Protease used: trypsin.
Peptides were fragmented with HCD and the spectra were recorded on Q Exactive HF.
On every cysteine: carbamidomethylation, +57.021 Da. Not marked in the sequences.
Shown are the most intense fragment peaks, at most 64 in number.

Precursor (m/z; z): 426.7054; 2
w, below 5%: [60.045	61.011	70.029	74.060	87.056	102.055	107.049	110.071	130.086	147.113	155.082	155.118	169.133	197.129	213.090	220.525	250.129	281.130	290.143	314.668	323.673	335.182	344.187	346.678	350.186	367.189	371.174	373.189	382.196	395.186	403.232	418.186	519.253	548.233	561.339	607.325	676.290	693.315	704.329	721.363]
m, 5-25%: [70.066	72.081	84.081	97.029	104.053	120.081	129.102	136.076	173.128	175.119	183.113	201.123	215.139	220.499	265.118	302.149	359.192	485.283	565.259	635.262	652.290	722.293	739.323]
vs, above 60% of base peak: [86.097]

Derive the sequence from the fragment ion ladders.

A neutral mass of 851.396 Da follows from the precursor at m/z 426.7054 with charge 2+.

y ions: C-terminus first, starting mass water plus a proton (19.018):
y1 175.119: +156.101 = R
y2 290.143: +115.024 = D
y3 403.232: +113.089 = L/I
y5 607.325: +204.093 = possibly F + G (order not shown)
y6 721.363: +114.038 = N
Subtracting the last y ion from MH+: 131.04 = M

These singly charged ions give only part of the sequence: MN[gap 204.093]LDR. Mass does not tell L from I, so L stands for either.

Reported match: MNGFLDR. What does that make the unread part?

GF accounts for the 204.093 gap (calc. 204.090).
Whole peptide: calculated 851.396 Da, measured 851.396.

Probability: 0.90
Matched peaks: 86.10 imm(L/I); 120.08 imm(F); 104.05 imm(M); 175.12 y1; 607.33 y5; 403.23 y3; 721.36 y6; 418.19 parent-NH3++; 290.14 y2; 704.33 y6-NH3; 87.06 imm(N)